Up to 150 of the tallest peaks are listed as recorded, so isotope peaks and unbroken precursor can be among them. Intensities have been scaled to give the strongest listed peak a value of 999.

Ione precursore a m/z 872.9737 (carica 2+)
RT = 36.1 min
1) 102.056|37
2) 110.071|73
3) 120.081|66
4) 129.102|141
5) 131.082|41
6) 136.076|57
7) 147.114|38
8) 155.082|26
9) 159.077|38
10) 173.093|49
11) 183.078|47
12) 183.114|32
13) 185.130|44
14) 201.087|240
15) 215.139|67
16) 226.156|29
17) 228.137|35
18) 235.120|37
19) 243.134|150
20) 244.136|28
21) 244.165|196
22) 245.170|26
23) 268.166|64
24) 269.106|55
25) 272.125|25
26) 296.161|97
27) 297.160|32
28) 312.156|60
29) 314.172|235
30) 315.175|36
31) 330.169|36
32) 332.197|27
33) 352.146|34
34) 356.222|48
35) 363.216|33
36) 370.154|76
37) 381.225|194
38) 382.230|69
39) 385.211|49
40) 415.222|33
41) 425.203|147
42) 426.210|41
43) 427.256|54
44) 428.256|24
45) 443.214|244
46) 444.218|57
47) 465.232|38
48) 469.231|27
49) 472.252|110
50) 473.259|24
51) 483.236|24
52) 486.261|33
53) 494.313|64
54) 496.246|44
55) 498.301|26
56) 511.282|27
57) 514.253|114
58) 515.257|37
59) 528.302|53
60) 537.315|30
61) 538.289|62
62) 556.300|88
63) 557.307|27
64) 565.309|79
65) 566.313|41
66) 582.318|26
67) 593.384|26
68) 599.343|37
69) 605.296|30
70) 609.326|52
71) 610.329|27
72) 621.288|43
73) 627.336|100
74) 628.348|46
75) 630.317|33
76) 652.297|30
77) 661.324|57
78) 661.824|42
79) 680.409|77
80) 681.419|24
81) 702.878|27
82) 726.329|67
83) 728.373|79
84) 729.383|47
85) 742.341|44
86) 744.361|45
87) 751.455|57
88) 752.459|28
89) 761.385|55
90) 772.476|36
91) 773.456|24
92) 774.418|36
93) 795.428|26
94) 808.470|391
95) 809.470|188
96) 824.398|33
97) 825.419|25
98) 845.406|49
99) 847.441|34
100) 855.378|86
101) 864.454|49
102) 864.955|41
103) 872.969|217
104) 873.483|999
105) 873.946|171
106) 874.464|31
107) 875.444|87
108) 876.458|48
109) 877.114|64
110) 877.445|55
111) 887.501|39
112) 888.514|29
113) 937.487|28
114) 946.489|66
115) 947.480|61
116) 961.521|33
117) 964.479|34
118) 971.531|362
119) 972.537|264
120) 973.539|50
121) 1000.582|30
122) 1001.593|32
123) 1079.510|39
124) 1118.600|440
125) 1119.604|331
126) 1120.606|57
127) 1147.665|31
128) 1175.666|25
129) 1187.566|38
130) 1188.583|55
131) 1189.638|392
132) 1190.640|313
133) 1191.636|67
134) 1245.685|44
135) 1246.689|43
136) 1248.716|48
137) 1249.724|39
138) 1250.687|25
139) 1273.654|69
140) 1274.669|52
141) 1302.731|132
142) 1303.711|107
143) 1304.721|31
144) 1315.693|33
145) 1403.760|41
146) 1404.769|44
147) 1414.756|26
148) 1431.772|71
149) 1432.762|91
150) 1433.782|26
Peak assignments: y1 (147.114), y2 (244.165), y3 (381.225), y4 (494.313), y5 (593.384), y6 (680.409), y7 (751.455), y8 (808.470), y9 (971.531), y10 (1118.600), y11 (1189.638), y12 (1302.731), y13 (1431.772), b2 (201.087), b3 (314.172), b4 (443.214), b5 (556.300), b6 (627.336), y1-H2O (129.102), y2-H2O (226.156), y3-H2O (363.216), y13-NH3 (1414.756), b2-H2O (183.078), b3-H2O (296.161), b4-H2O (425.203), b5-H2O (538.289), b6-H2O (609.326), a1 (102.056), a2 (173.093), a4 (415.222), a5 (528.302), a6 (599.343), precursor-NH3++ (864.454), precursor++ (872.969), int AS-CO (131.082), int AS (159.077), int AI (185.130), int IE-CO (215.139), int HP (235.120), int IE (243.134), int LAF (332.197), int IEL (356.222), int AIEL (427.256), Imm-H (110.071), Imm-F (120.081), Imm-Y (136.076), int IE 13C (244.136), y2 13C (245.170), b3 13C (315.175), y3 13C (382.230), b4-H2O 13C (426.210), int AIEL 13C (428.256), b4 13C (444.218), b5 13C (557.307), b6-H2O 13C (610.329), y6 13C (681.419), y7 13C (752.459), y8 13C (809.470), precursor-NH3++ 13C (864.955), y9 13C (972.537), y9 13C2 (973.539), y10 13C (1119.604), y10 13C2 (1120.606), y11 13C (1190.640), y11 13C2 (1191.636)
Match: EAIELAFYGASVIHPK, probability 0.99
Chemical formula: C82H125N19O23
Intensity explained: 58%
Cleavages seen: 14 of 15
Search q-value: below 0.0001
Protein match: Aspartokinase (Celly_1751, F0RBF3)
Location: 246-261
Measured neutral mass: 1743.933 Da

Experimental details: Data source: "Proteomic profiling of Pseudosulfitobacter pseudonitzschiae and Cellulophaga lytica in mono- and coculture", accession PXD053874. Species in the dataset: Cellulophaga lytica and Pseudosulfitobacter pseudonitzschiae. Conditions of this sample: material: cells from agar colonies; medium: RMAR agar (1.2% agar). Cleavage enzyme: trypsin. MS/MS on Orbitrap Exploris 480, fragmentation by HCD.